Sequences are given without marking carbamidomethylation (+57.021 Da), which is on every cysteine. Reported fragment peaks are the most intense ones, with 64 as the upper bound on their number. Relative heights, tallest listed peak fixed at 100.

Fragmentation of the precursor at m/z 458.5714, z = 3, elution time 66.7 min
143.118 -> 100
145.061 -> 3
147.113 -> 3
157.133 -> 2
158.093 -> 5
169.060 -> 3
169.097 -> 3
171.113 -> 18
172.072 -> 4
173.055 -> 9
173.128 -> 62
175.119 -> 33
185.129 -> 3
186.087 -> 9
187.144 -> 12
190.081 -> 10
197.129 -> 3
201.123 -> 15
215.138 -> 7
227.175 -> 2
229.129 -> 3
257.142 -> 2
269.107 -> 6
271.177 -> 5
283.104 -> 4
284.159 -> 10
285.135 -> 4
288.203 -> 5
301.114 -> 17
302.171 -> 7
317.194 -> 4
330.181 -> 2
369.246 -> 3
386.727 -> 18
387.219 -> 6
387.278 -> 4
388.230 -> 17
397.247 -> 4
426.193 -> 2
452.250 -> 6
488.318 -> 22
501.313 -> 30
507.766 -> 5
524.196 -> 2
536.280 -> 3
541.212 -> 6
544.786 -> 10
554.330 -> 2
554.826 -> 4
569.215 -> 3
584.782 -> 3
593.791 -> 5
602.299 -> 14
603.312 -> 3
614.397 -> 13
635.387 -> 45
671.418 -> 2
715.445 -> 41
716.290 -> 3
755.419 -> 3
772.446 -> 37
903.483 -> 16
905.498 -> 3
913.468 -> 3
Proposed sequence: AVDGQMHFTVLR
Assignment confidence: near certain
Molecular formula: C60H96N18O17S
Calculated mass: 1372.6922 Da
Mass error: +0.2 ppm
Explained intensity: 56%
Backbone bonds with an ion: 8 of 11
Protein: UDP-N-acetylmuramate--L-alanine ligase (murC, Q1LIM7)
Organism: Cupriavidus metallidurans
Precursor neutral mass: 1372.692 Da
Interpreted peaks:
143.118: a2
145.061: internal DG-CO
158.093: y1-NH3
171.113: b2
173.055: internal DG
175.119: y1
186.087: internal GQ
257.142: internal HF-CO
269.107: internal MH
271.177: y2-NH3
285.135: internal HF
288.203: y2
301.114: internal DGQ
386.727: y6^2
452.250: y7^2
488.318: y4
507.766: y8-NH3^2
544.786: y9^2
593.791: y10-NH3^2
602.299: y10^2
635.387: y5
755.419: y6-NH3
772.446: y6
903.483: y7
Further peaks fit a co-eluting peptide: SITLLAAAR (2+), giving b2 201.123, b3 302.171, y3 317.194, y4 388.230, y5 501.313, y6 614.397, y7 715.445

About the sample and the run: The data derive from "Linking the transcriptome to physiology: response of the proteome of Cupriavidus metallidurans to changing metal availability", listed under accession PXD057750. The sample was prepared from Cupriavidus metallidurans CH34. enzyme=trypsin. Spectra were acquired by HCD fragmentation; the instrument was Orbitrap Exploris 480.